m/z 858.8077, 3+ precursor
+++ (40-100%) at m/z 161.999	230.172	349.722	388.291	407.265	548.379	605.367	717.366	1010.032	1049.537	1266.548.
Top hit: [TMTpro]-EGPEPPEEVPPPTTPPAPK[TMTpro]
Reliability: possible, 60%
Precursor neutral mass: 2573.401 Da
Matched peaks: 548.379 is y2; 717.366 is b4; 605.367 is y9++; 407.265 is y5++

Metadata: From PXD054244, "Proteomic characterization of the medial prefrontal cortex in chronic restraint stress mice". The analysed material came from Mus musculus. The digest was prepared with trypsin. The instrument used was Orbitrap Fusion Lumos.